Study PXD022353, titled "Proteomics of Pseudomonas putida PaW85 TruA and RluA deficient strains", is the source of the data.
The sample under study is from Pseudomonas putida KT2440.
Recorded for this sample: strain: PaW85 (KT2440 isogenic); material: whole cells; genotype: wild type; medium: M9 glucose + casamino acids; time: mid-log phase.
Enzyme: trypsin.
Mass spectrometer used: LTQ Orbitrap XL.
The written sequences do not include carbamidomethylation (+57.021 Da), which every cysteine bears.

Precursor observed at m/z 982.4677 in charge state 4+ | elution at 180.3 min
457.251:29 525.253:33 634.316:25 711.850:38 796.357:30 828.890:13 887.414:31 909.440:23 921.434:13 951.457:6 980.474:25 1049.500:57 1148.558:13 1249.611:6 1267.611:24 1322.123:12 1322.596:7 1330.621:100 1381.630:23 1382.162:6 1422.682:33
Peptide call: NIAHSSADIASVTPFTNNGELMSFPQSQVSHAMPNAR
Estimated confidence: 60%
Measured neutral mass: 3925.842 Da
Explained peaks: 457.251 y4+, 1422.682 y13+, 711.850 y13++, 828.890 y15++, 1330.621 y24++, 887.414 y24+++, 796.357 b8+, 909.440 b9+, 980.474 b10+, 1267.611 b13+, 634.316 b13++, 1322.123 y24-NH3++, 1049.500 b11-H2O+, 525.253 b11-H2O++, 1148.558 b12-H2O+, 1249.611 b13-H2O+